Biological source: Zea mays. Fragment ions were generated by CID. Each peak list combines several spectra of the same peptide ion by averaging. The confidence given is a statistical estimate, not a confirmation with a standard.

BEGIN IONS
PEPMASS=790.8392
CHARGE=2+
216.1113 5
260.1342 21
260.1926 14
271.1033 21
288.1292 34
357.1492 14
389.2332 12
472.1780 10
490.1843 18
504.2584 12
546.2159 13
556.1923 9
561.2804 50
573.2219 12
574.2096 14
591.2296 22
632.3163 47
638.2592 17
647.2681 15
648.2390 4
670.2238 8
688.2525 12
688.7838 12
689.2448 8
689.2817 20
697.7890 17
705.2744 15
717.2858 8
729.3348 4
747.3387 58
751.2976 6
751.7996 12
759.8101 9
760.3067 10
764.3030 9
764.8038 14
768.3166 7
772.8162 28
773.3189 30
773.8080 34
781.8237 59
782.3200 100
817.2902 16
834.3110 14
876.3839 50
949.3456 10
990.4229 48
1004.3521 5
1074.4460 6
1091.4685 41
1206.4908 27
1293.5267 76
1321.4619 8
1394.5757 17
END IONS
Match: WTSDTNEDAGDEIK
Estimated confidence: 99%
Modifications: none
Molecular formula: C65H97N17O29
Order not fixed by the main ion series: I13-K14
Fragment matches: 260.19 -> y2; 389.23 -> y3; 504.26 -> y4; 561.28 -> y5; 632.32 -> y6; 747.34 -> y7; 876.38 -> y8; 990.42 -> y9; 1091.47 -> y10; 1206.49 -> y11; 1293.53 -> y12; 647.27 -> y12^2; 1394.58 -> y13; 697.79 -> y13^2; 288.13 -> b2; 490.18 -> b4; 591.23 -> b5; 705.27 -> b6; 834.31 -> b7; 949.35 -> b8; 1321.46 -> b12; 729.33 -> y7-H2O; 1074.45 -> y10-NH3; 638.26 -> y12-H2O^2; 688.78 -> y13-H2O^2; 689.28 -> y13-NH3^2; 357.15 -> b3-H2O; 472.18 -> b4-H2O; 573.22 -> b5-H2O; 688.25 -> b6-NH3; 817.29 -> b7-NH3; 260.13 -> a2; 781.82 -> precursor-H2O^2; 782.32 -> precursor-NH3^2; 689.24 -> b6-NH3 13C